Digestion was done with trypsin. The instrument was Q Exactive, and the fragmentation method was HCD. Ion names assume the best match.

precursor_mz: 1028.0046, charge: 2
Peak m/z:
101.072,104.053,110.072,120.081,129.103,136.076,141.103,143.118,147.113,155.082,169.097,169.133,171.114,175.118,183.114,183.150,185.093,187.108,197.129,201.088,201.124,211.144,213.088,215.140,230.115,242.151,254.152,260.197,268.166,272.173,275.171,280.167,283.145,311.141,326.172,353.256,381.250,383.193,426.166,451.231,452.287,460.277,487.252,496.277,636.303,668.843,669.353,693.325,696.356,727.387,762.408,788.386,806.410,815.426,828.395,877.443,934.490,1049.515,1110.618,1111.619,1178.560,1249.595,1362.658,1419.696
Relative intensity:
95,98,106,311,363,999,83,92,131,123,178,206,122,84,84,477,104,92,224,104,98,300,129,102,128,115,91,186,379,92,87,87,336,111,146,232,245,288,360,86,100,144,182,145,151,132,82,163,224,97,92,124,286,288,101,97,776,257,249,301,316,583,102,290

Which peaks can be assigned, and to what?
immonium Y at 136.08, y8 at 934.49, y11 at 1249.60, internal-PL-CO at 183.15, internal-PLG at 268.17, y1-H2O at 129.10, b3 at 426.17, a2 at 283.15, y10 at 1178.56, immonium F at 120.08, internal-PL at 211.14, y13 at 1419.70, y15++ at 815.43, internal-DPLG at 383.19, b7 at 806.41, y9 at 1049.52, internal-PLGL at 381.25, y2 at 260.20, b6 at 693.33, b5 at 636.30, internal-DPL at 326.17, y4 at 460.28, y1 at 147.11, internal-DP at 213.09, internal-LG at 171.11, internal-GLA at 242.15, b2 at 311.14, internal-DP-CO at 185.09, internal-AE at 201.09, internal-PLGLA at 452.29, b8 at 877.44, internal-LG-CO at 143.12

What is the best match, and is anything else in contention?
- YFDPLGLAEDPETFAELK, very high

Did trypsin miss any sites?
Zero.

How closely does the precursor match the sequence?
Theory gives m/z 1028.0015; the error is then +3.0 ppm.

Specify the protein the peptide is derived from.
Chlorophyll a-b binding protein, chloroplastic (AXG93_1062s1170, A0A176W6J9), residues 220 to 237 (shared; other genes: 1).

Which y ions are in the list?
y1, y2, y4, y8, y9, y10, y11, y13 and y15.